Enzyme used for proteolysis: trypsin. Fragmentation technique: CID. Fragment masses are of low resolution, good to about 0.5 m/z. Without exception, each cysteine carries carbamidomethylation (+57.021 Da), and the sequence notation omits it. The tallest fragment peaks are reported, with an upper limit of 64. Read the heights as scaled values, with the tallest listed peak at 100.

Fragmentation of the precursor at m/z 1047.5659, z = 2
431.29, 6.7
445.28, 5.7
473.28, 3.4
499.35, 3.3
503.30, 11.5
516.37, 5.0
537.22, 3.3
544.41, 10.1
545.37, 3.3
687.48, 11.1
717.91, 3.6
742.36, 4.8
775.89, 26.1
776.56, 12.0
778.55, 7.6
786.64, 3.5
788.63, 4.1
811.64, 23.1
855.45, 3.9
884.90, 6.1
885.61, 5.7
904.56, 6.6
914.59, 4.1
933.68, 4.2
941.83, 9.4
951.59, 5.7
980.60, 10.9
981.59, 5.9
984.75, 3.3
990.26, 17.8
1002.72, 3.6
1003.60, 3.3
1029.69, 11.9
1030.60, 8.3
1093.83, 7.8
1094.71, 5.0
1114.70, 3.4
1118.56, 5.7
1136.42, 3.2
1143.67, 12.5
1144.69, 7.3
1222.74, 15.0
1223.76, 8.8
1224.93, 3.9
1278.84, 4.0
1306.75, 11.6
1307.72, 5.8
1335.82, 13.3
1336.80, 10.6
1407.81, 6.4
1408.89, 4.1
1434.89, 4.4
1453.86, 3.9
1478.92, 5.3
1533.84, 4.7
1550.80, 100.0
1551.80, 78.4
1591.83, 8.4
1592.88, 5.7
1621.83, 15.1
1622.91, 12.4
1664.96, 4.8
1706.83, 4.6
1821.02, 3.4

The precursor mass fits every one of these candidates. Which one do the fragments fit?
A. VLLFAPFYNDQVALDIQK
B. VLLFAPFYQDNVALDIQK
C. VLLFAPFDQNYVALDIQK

It's A: VLLFAPFYNDQVALDIQK. b and y ions matched to peaks: 22 for A, 20 for B and 18 for C.

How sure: 0.99
Annotation:
y13 1550.80
y13 isotope 1551.80
y13 2+ 775.89
y14 2+ 811.64
y14 1621.83
y10 1143.67
y14 isotope 1622.91
y9 1029.69
y11 1306.75
y4 503.30
y6 687.48
b5 544.41
y16 2+ 941.83
b14 1591.83
y9 isotope 1030.60
y10 isotope 1144.69
b12 1407.81
y15 2+ 884.90
y11 isotope 1307.72
a4 445.28
b8 951.59
b14 isotope 1592.88
b13 1478.92
a5 516.37
y13-NH3 1533.84
b15 1706.83
b8-H2O 933.68
b7 788.63
y8 914.59
b12 isotope 1408.89
y12 1453.86
y7 786.64
b4 473.28
b5 isotope 545.37